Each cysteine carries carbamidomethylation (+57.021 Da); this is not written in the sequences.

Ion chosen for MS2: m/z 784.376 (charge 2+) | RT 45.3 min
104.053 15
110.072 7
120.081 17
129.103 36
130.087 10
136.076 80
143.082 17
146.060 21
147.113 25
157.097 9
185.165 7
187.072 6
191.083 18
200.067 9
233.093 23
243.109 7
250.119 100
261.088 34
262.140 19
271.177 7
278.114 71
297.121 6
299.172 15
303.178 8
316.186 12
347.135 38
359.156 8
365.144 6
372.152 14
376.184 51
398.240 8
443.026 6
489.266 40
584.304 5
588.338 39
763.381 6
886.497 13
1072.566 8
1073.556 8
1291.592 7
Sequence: NYSMGEGGAIVINDK [0.99]
Mods: none
Elemental formula: C66H106N18O24S
Intensity explained: 73%
Bonds covered: 9 of 14
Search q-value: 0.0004
From protein: dTDP-4-amino-4,6-dideoxygalactose transaminase (rffA, A0AAE6ITN6)
Annotated peaks: 147.113 (y1), 262.140 (y2), 376.184 (y3), 489.266 (y4), 588.338 (y5), 886.497 (y9), 1072.566 (y11), 278.114 (b2), 365.144 (b3), 129.103 (y1-H2O), 130.087 (y1-NH3), 359.156 (y3-NH3), 261.088 (b2-NH3), 347.135 (b3-H2O), 250.119 (a2), 187.072 (internal-GE), 299.172 (internal-GGAI), 104.053 (imm. M), 136.076 (imm. Y)

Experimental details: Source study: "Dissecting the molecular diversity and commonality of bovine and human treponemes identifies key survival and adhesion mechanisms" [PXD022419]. The sample: material: cell pellet. Digestion enzyme: trypsin. Spectra were acquired on Q Exactive.